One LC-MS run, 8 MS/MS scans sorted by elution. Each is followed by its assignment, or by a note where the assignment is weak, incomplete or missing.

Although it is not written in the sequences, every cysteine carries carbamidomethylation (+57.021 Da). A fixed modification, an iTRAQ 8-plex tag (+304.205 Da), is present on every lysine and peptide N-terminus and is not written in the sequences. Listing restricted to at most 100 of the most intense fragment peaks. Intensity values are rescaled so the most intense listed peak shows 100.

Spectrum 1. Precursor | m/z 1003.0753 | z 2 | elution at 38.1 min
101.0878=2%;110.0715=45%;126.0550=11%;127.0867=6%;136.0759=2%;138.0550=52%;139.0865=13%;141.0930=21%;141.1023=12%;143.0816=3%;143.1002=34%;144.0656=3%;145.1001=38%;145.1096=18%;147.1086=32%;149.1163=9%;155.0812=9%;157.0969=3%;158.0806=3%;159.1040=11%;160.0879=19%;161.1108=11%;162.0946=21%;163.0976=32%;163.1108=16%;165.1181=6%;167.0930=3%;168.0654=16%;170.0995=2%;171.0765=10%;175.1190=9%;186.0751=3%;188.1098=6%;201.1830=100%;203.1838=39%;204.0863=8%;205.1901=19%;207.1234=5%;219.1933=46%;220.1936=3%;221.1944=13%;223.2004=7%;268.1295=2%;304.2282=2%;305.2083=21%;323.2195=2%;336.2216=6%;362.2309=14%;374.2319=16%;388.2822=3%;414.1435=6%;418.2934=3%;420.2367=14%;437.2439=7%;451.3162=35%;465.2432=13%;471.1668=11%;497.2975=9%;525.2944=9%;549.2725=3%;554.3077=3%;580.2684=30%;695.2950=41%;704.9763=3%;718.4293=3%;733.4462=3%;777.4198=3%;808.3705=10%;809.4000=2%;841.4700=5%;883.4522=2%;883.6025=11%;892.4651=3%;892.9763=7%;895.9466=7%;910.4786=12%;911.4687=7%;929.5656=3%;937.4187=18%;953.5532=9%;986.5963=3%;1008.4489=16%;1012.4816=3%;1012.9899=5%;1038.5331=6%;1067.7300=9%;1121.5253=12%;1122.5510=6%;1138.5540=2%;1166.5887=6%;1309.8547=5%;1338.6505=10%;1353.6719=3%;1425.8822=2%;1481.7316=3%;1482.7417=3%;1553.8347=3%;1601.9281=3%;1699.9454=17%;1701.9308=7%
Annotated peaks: 451.3162: y1 +K | 883.6025: y2 +K | 1067.7300: y4 +AL | 1309.8547: y6 +LE | 465.2432: b1 +C | 580.2684: b2 +D | 695.2950: b3 +D | 808.3705: b4 +L | 937.4187: b5 +E | 1008.4489: b6 +A | 1121.5253: b7 +L | 1553.8347: b8 +K | 777.4198: b8²⁺ | 437.2439: a1 | 305.2083: intact tag
Ranked matches:
1. CDDLEALKK as its M+1 isotope	99%

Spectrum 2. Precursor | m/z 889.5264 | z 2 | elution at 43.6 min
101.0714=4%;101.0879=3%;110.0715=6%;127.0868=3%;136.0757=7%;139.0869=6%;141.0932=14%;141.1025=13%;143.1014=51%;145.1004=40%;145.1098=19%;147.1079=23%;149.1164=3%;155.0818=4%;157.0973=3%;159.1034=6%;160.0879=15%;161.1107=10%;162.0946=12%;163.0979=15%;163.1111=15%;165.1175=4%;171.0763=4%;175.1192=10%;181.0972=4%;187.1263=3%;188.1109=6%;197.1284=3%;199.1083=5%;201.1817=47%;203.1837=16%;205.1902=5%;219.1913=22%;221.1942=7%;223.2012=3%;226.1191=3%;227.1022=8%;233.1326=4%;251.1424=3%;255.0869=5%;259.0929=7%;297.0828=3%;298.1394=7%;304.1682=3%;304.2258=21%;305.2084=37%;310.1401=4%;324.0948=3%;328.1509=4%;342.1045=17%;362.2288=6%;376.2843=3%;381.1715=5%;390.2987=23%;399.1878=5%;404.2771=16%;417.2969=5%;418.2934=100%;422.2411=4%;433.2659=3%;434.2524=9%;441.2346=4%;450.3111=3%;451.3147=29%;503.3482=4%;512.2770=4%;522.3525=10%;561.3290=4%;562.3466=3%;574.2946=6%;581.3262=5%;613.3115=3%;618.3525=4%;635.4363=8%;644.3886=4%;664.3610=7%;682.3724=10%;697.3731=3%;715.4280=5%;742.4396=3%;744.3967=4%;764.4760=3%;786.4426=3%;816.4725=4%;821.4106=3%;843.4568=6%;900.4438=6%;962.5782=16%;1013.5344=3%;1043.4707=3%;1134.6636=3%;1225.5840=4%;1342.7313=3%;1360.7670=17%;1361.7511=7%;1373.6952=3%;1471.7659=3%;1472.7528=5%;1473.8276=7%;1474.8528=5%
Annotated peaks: no ion series assigned
Ranked matches: none found

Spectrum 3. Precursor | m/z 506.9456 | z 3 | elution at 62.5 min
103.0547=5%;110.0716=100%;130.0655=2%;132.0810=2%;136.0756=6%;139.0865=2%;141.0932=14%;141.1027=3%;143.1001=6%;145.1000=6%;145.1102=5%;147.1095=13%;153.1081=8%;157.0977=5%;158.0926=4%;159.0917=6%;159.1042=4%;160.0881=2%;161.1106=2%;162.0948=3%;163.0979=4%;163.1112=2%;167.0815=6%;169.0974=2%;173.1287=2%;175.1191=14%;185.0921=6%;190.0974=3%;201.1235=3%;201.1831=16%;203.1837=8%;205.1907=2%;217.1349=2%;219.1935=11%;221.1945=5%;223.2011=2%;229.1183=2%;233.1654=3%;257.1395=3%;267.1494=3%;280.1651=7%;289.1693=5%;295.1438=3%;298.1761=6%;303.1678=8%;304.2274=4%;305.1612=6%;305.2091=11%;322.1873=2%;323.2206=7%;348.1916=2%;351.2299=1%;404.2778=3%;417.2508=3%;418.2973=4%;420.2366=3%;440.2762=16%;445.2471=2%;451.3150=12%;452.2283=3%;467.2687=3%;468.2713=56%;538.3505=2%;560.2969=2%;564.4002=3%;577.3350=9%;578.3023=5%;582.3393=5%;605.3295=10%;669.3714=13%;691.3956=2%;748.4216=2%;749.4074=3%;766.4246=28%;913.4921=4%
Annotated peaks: 175.1191: y1 +R | 322.1873: y2 +F | 582.3393: y4 +LF | 669.3714: y5 +S | 766.4246: y6 +P | 913.4921: y7 +F | 468.2713: b1 +Y | 605.3295: b2 +H | 303.1678: b2²⁺ | 158.0926: y1-NH3 | 305.1612: y2-NH3 | 452.2283: y3-NH3 | 440.2762: a1 | 577.3350: a2 | 157.0977: internal-PS-CO | 167.0815: internal-PS-H2O | 173.1287: internal-SL-CO | 185.0921: internal-PS | 201.1235: internal-SL | 267.1494: internal-FF-CO | 280.1651: internal-PSL-H2O | 295.1438: internal-FF | 298.1761: internal-PSL | 348.1916: internal-SLF | 445.2471: internal-FPSL | 110.0716: Imm-H | 136.0756: Imm-Y
Ranked matches:
1. YHFPSLFFR as its M+1 isotope	99%

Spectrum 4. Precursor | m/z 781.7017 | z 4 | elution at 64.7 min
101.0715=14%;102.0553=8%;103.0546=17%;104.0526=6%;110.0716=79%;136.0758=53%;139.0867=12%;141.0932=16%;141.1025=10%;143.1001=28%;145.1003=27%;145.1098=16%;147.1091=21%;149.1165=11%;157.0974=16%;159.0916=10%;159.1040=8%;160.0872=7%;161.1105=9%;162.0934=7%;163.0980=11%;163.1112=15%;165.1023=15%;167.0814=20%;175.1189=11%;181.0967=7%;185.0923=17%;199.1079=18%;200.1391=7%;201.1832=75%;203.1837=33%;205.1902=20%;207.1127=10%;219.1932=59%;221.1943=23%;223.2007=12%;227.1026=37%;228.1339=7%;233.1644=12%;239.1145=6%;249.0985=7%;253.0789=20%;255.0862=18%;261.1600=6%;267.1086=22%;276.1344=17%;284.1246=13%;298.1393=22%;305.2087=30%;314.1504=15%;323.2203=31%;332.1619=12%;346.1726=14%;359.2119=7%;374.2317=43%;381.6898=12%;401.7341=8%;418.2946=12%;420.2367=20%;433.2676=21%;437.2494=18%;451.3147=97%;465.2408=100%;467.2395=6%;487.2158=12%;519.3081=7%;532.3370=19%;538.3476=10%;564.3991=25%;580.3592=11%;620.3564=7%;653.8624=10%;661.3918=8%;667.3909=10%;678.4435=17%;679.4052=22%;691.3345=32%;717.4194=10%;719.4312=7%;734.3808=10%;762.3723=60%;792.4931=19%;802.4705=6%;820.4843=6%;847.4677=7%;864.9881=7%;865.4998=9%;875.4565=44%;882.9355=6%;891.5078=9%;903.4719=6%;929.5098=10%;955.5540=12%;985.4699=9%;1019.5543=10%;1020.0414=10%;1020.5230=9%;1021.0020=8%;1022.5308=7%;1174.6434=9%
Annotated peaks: 451.3147: y1 +K | 564.3991: y2 +I | 678.4435: y3 +N | 433.2676: b1 +Q | 532.3370: b2 +V | 679.4052: b3 +F | 792.4931: b4 +L | 955.5540: b5 +Y | 864.9881: b9²⁺ | 929.5098: b10²⁺ +E | 661.3918: b3-H2O | 1019.5543: b12-H2O²⁺ | 1020.0414: b12-NH3²⁺ | 101.0715: Imm-Q | 102.0553: Imm-E | 136.0758: Imm-Y | 305.2087: intact tag
Ranked matches:
1. QVFLYPEKDEPTYILNIK as its M+1 isotope	99%

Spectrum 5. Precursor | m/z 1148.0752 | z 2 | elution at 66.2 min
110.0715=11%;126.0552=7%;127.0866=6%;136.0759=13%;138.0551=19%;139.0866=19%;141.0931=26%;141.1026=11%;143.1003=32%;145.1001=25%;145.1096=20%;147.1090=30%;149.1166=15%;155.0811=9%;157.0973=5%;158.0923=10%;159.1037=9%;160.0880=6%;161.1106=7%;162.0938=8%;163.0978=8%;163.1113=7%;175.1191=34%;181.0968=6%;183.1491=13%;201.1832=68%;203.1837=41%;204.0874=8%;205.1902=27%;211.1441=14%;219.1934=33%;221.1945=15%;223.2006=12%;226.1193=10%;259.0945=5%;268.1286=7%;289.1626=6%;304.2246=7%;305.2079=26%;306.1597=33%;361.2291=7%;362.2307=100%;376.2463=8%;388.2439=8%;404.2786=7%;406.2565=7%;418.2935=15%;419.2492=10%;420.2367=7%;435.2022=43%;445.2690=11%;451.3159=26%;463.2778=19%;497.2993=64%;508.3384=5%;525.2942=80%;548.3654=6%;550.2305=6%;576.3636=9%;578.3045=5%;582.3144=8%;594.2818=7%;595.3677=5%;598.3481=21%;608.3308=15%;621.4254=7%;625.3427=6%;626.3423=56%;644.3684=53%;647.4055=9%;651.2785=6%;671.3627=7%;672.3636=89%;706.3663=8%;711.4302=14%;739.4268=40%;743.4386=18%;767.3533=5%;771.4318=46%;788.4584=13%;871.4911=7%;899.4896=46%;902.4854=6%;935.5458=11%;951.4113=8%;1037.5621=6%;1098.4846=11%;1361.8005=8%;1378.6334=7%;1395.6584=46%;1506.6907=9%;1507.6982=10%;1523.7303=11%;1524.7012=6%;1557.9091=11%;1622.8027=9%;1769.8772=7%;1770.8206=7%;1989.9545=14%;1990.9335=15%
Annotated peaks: 175.1191: y1 +R | 306.1597: y2 +M | 435.2022: y3 +E | 550.2305: y4 +D | 651.2785: y5 +T | 951.4113: y8 +SNV | 1098.4846: y9 +F | 1395.6584: y12 +PTV | 1523.7303: y13 +Q | 1622.8027: y14 +V | 1769.8772: y15 +F | 362.2307: b1 +G | 525.2942: b2 +Y | 672.3636: b3 +F | 771.4318: b4 +V | 899.4896: b5 +Q | 158.0923: y1-NH3 | 1378.6334: y12-NH3 | 1506.6907: y13-NH3 | 497.2993: a2 | 644.3684: a3 | 743.4386: a4 | 226.1193: internal-QP | 136.0759: Imm-Y | 1507.6982: y13-NH3 13C
Ranked matches:
1. GYFVQPTVFSNVTDEMR as its M+1 isotope	99%

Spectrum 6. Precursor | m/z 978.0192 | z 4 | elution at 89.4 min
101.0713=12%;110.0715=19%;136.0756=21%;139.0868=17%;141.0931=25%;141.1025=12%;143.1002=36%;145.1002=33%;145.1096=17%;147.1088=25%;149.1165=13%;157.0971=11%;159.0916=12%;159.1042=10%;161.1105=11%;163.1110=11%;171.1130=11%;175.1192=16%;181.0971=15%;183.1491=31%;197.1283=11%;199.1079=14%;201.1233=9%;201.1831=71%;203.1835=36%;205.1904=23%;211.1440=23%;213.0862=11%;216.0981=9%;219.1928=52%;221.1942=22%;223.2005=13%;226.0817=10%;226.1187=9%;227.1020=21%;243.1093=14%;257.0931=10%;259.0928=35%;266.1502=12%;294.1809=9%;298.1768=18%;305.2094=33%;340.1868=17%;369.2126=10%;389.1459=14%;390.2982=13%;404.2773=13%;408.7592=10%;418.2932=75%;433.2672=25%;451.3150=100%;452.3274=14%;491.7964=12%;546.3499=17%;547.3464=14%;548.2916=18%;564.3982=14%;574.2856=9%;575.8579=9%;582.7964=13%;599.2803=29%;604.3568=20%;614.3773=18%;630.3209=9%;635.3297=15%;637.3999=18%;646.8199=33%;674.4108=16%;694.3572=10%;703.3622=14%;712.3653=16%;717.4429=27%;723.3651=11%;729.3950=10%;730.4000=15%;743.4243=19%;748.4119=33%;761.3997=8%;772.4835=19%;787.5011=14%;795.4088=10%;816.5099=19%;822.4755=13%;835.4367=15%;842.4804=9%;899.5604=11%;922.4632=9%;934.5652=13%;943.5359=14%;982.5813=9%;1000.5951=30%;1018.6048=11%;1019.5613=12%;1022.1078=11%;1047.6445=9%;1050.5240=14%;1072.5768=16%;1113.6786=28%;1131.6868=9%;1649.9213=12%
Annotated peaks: 451.3150: y1 +K | 637.3999: y2 +W | 822.4755: y4 +GQ | 761.3997: y10²⁺ | 433.2672: b1 +Q | 548.2916: b2 +D | 635.3297: b3 +S | 748.4119: b4 +L | 835.4367: b5 +S | 922.4632: b6 +S | 1050.5240: b7 +Q | 730.4000: b4-H2O | 101.0713: Imm-Q | 159.0916: Imm-W | 305.2094: intact tag
Ranked matches:
1. QDSLSSQNQLGVLPLSWDIPELVNM(ox)GQWK as its M+2 isotope	80%
2. QDSLSSQNQLGVLPLSWDIP(ox)ELVNMGQWK as its M+2 isotope	5%
The peaks do not settle the modification site.

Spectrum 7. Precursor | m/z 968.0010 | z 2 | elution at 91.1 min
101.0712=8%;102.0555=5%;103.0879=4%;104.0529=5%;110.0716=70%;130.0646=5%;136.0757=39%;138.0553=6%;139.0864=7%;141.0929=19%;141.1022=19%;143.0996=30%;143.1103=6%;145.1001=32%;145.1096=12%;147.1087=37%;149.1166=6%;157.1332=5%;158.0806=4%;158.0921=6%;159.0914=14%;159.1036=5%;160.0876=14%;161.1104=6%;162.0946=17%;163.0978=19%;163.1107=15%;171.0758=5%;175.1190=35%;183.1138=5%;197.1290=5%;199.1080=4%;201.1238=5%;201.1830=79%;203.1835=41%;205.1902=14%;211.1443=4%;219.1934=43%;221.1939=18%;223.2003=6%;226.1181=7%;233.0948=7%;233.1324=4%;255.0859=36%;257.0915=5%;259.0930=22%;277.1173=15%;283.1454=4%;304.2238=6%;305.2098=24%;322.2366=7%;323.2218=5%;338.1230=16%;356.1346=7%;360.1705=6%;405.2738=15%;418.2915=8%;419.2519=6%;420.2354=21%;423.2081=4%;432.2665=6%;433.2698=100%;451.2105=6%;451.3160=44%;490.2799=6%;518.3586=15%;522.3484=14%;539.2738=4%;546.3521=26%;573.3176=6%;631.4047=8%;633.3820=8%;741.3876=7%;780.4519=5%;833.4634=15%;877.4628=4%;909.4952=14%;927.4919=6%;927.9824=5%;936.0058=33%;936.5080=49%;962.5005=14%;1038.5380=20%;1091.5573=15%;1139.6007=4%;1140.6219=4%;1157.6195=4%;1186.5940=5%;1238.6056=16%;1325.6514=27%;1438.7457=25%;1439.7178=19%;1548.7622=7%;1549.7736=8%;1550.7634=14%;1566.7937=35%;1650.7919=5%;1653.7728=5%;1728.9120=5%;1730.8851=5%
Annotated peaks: 175.1190: y1 +R | 490.2799: y4 +LMA | 433.2698: b1 +Q | 546.3521: b2 +L | 633.3820: b3 +S | 780.4519: b4 +F | 909.4952: b5 +E | 1038.5380: b6 +E | 158.0921: y1-NH3 | 360.1705: y3-NH3 | 573.3176: y5-CH4SO | 833.4634: y7-CH4SO | 1091.5573: y9-CH4SO | 1325.6514: y11-CH4SO | 405.2738: a1 | 518.3586: a2 | 936.0058: p-CH4SO²⁺ | 101.0712: Imm-Q | 102.0555: Imm-E | 104.0529: Imm-M | 305.2098: intact tag | 936.5080: p-CH4SO²⁺ 13C
Ranked matches:
1. QLSFEEFIM(ox)LMAR	98%

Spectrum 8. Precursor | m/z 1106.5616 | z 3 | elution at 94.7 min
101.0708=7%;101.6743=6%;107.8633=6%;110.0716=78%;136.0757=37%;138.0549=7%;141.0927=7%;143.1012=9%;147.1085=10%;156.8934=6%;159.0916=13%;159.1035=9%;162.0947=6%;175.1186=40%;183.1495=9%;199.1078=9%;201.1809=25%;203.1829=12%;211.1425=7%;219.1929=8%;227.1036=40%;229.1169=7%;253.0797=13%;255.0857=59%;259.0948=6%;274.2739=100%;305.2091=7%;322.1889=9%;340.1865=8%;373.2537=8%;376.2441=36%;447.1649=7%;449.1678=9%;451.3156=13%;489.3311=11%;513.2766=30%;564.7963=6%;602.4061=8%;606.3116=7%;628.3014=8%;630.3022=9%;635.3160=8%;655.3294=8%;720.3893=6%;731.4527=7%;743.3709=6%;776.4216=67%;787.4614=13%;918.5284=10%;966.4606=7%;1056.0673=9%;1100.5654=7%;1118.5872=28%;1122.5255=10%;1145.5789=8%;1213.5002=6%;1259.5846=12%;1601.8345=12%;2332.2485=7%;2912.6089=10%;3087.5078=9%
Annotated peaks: 175.1186: y1 +R | 322.1889: y2 +F | 635.3160: y5 +PSE | 376.2441: b1 +A | 489.3311: b2 +L | 602.4061: b3 +L | 731.4527: b4 +E | 1118.5872: b8 | 1100.5654: p-NH3³⁺ | 340.1865: internal-PEI | 110.0716: Imm-H | 159.0916: Imm-W | 305.2091: intact tag
Ranked matches:
1. ALLEGESNPEIVIWAEHVENM(ox)PSEFR as its M+1 isotope	45%
2. ALLEGESNP(ox)EIVIWAEHVENMPSEFR as its M+1 isotope	15%
The peaks do not settle the modification site.

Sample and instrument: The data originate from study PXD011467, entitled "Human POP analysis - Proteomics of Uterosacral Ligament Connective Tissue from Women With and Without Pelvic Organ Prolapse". Source organism: Homo sapiens. Enzymatic digestion was performed using trypsin. Spectra were acquired on Q Exactive.